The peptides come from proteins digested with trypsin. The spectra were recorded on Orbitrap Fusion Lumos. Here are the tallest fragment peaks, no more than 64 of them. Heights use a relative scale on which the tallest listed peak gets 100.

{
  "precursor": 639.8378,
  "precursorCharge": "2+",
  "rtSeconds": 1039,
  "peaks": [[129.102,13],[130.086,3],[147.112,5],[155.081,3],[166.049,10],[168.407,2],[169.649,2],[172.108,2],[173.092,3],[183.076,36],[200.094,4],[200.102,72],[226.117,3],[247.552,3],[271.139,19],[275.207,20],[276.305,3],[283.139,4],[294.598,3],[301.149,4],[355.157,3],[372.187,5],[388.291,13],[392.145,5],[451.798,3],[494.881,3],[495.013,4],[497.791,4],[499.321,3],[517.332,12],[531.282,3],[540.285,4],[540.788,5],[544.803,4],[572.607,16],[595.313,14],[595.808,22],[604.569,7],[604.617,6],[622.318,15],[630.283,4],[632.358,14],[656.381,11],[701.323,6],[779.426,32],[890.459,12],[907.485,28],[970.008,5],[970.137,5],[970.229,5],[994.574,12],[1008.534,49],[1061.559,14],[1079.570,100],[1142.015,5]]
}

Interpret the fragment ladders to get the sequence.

A neutral mass of 1277.661 Da follows from the precursor at m/z 639.8378 with charge 2+.

Here is the y series, read from the C-terminus and starting from water plus a proton (19.018):
y1 147.112: +128.094 = K
y2 275.207: +128.095 = K
y3 388.291: +113.084 = L/I
y4 517.332: +129.041 = E
y5 632.358: +115.026 = D
y6 779.426: +147.068 = F
y7 907.485: +128.059 = Q
y8 1008.534: +101.049 = T
y9 1079.570: +71.036 = A
Final y -> MH+: 199.10 = a gap, perhaps A + Q

Beginning at a proton (1.007), read the b ions from the N-terminus:
b2 200.102: +199.095 = a gap, perhaps A + Q
b3 271.139: +71.037 = A
b4 372.187: +101.048 = T

Sequence with mass gaps: [199.095 Da]ATQFDELKK. Mass does not tell L from I, so L stands for either.

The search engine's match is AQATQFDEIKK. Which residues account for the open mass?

199.095: AQ, 199.096 by calculation
Total: 1277.662 Da calculated, 1277.661 Da from the precursor.

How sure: 99%
Fragment ions: 147.112 [y1] | 275.207 [y2] | 388.291 [y3] | 517.332 [y4] | 632.358 [y5] | 779.426 [y6] | 907.485 [y7] | 1008.534 [y8] | 1079.570 [y9] | 540.285 [y9²⁺] | 200.102 [b2] | 271.139 [b3] | 372.187 [b4] | 129.102 [y1-H2O] | 130.086 [y1-NH3] | 499.321 [y4-H2O] | 890.459 [y7-NH3] | 1061.559 [y9-H2O] | 531.282 [y9-H2O²⁺] | 595.313 [y10-H2O²⁺] | 595.808 [y10-NH3²⁺] | 183.076 [b2-NH3] | 355.157 [b4-NH3] | 630.283 [b6-NH3] | 172.108 [a2] | 155.081 [internal-AT-H2O] | 173.092 [internal-AT] | 283.139 [internal-QAT-H2O] | 301.149 [internal-QAT] | 392.145 [internal-FDE] | 540.788 [y9²⁺ iso1]